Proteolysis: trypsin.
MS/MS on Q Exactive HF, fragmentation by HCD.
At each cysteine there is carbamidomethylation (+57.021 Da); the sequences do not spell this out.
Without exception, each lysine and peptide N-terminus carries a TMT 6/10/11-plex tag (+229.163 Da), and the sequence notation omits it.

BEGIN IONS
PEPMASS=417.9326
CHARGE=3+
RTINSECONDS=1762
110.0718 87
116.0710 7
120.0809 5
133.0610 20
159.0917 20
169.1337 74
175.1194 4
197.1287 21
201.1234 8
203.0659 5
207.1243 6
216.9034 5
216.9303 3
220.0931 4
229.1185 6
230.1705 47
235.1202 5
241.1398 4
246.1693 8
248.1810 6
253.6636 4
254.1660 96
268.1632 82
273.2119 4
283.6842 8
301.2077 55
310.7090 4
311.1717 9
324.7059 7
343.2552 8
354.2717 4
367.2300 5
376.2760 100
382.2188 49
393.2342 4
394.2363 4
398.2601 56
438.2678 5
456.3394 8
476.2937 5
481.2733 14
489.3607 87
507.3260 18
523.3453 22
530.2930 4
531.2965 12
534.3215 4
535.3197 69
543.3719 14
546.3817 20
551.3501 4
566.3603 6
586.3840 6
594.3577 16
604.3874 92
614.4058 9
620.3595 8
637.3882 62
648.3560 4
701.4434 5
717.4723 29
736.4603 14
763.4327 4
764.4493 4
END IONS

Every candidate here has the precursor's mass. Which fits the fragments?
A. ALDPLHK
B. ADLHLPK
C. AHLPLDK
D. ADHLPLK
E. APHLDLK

E
The b and y ion matches total 3 for A, 3 for B, 8 for C, 6 for D and 12 for E.

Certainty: 99%
What each peak is:
y1 376.2760
y2 489.3607
y3 604.3874
y4 717.4723
y6^2 476.2937
b1 301.2077
b2 398.2601
b3 535.3197
b3^2 268.1632
b4^2 324.7059
b5 763.4327
b5^2 382.2188
a1 273.2119
a3 507.3260
int(LD-28) 201.1234
int(PH-28) 207.1243
int(LD) 229.1185
int(PH) 235.1202
imm. H 110.0718
intact tag 230.1705